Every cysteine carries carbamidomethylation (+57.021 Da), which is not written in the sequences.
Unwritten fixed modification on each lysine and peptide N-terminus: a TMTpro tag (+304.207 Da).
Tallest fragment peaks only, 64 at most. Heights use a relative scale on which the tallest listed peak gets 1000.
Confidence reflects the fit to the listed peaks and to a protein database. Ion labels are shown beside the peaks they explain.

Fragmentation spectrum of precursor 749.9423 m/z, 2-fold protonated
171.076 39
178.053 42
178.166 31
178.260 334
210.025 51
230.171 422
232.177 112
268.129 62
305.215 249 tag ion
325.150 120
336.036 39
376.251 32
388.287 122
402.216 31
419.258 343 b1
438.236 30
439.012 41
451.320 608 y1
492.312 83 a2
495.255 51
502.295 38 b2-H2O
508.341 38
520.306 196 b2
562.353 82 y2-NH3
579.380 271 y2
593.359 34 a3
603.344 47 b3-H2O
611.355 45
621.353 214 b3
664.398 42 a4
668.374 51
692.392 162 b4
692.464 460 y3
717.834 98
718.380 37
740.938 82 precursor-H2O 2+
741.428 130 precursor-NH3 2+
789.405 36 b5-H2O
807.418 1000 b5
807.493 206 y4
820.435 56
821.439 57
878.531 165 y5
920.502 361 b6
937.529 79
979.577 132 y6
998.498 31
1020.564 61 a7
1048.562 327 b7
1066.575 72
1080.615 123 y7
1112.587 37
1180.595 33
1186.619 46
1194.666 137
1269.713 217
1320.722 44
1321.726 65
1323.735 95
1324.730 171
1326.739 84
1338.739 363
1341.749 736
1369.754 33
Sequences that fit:
1. NTTADLQK 99%
Formula: C52[13C]14H113N13[15N]4O21
Explained intensity: 57%
Cleavages seen: 7 of 7
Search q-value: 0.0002
Organism: Mus musculus
Observed mass: 1497.870 Da

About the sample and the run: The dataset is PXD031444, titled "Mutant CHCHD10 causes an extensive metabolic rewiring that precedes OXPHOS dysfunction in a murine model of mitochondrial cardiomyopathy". Sample origin: Mus musculus. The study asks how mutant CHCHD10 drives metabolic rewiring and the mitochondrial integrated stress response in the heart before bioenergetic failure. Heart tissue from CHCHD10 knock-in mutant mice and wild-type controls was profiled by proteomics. Recorded for this sample: material: heart. The peptides come from proteins digested with trypsin. Acquired on Orbitrap Fusion Lumos with HCD.